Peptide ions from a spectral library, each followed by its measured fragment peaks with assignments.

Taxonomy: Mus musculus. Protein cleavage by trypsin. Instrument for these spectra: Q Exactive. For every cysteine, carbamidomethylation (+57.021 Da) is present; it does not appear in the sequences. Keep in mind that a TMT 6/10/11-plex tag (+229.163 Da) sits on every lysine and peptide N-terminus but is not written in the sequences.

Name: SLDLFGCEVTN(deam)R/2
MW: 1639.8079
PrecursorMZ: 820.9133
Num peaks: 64
110.071 12
112.087 12 immonium R-NH3
115.087 5
120.081 23 immonium F
136.076 17
155.081 4
158.093 12 y1-NH3
175.119 88 y1
188.160 10
199.071 4
199.119 4
201.099 9
212.103 12
230.170 60 intact tag
244.140 16
272.135 17 y2-H2O
273.118 11 y2-NH3
289.206 10 a1
290.146 38 y2
317.204 23 b1
345.196 5
355.162 5
374.166 12 y3-NH3
376.196 4
376.277 18
391.194 11 y3
403.239 4
430.285 14 b2
458.282 5
473.328 5
490.262 13 y4
545.314 100 b3
621.343 17
643.353 20
658.397 32 b4
692.382 16
775.406 4
777.472 4 a5
798.900 5
805.465 27 b5
806.434 12
807.407 22
811.906 19 precursor-H2O 2+
836.356 12 y7
862.484 15 b6
890.444 13
908.464 17
983.423 16 y8
1007.527 13
1022.517 15 b7
1096.512 44 y9
1098.501 4
1151.551 27 b8
1211.528 16 y10
1212.547 6
1250.634 11 b9
1324.621 9 y11
1369.676 13
1411.652 5
1466.707 18 b11
1482.677 10
1483.698 26
1484.695 29
1486.695 12
Conf.: 99%

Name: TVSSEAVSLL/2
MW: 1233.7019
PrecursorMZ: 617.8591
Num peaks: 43
102.055 17 immonium E
110.072 36
112.087 9
120.081 30
136.076 17
158.855 4
159.092 4
166.087 4
167.082 4
169.097 4
173.129 37 int. SL-CO
175.119 8
181.097 6
201.123 16 int. SL
230.171 47 intact tag
240.134 15
245.186 7 y2
247.129 7
343.253 4
349.190 7
367.200 5
375.274 4
376.274 32
402.720 6
410.192 5
430.280 5
433.295 8
489.362 8
517.321 17 b3
546.375 5
604.351 19 b4
657.418 6
705.401 8 a5
715.383 5 b5-H2O
733.394 93 b5
734.388 8
776.426 7
786.412 5
804.432 100 b6
873.460 7
903.501 26 b7
972.515 49 b8-H2O
990.526 25 b8
Conf.: 99%

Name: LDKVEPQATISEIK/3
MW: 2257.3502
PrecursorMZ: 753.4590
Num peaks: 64
110.072 22
120.081 18
136.076 9
175.119 11
188.160 6
226.118 9 int. PQ
230.170 71 intact tag
297.158 7 int. PQA
343.254 12 b1
376.276 67 y1
408.275 9 b3 2+
443.810 11
457.809 12 b4 2+
458.279 27 b2
473.331 12
489.360 33 y2
493.845 5
508.332 23
521.831 8
522.329 100 b5 2+
570.856 16 b6 2+
571.368 7
602.340 5
608.365 8 y9 2+
618.408 17 y3
620.885 17
634.386 7
634.883 47 b7 2+
656.404 7
670.404 42 b8 2+
698.922 9
699.428 10
701.408 5 int. DKVE
704.433 5
705.436 71 y4
711.925 28 b9-H2O 2+
720.926 34 b9 2+
731.424 5
744.428 6
747.090 6
747.454 25 precursor-H2O 3+
763.472 7
768.468 11 b10-H2O 2+
777.470 17 b10 2+
811.985 6 b11-H2O 2+
812.505 6
815.544 6 b3
818.522 28 y5
820.993 8 b11 2+
849.440 5
876.508 6 b12-H2O 2+
885.511 13 b12 2+
901.045 13 y12 2+
914.613 7 b4
919.567 22 y6
921.502 8
942.565 5
990.603 18 y7
1015.638 7
1042.113 5
1043.652 26 b5
1050.629 13
1051.123 32
1215.718 34 y9
Conf.: 99%